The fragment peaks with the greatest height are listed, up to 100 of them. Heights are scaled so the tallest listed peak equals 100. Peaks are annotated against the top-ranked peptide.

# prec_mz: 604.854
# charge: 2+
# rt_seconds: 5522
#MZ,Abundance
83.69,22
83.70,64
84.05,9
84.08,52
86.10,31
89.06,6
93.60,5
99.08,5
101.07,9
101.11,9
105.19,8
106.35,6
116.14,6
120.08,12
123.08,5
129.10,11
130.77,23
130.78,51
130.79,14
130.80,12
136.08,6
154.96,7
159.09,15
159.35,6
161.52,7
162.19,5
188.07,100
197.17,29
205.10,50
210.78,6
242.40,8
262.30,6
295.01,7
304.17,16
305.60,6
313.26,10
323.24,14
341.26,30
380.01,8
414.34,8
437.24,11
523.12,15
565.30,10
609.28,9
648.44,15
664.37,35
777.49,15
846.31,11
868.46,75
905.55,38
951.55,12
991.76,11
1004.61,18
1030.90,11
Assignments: 205.10 -> y1+ +W, 304.17 -> y2+ +V, 868.46 -> y7+, 341.26 -> b3+ +KVL, 648.44 -> b6+ +PPL, 777.49 -> b7+ +E, 905.55 -> b8+ +Q, 1004.61 -> b9+ +V, 323.24 -> b3-H2O+, 101.11 -> a1+, 313.26 -> a3+, 437.24 -> int(PPLE), 565.30 -> int(PPLEQ), 664.37 -> int(PPLEQV), 84.05 -> imm E-H2O, 84.08 -> imm K-NH3, 86.10 -> imm L/I, 101.07 -> imm Q, 159.09 -> imm W
Proposed sequence: KVLPPLEQVW
How sure: high, 99%
Mods: none; Formula: C59H93N13O14; Theoretical neutral mass: 1207.6965 Da; Matched intensity: 47%; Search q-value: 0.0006; Protein's organism: Homo sapiens; Measured neutral mass: 1207.693 Da; Stretches of unproven order: K1-L3, P4-L6

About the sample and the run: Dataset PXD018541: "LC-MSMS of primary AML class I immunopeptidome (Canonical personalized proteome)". Species sampled: Homo sapiens. Sample conditions: material: leukemic blasts; clinical group: acute myeloid leukemia; extract: MHC class I peptides. These are peptides measured without any protease digest. Mass spectrometer: Q Exactive HF.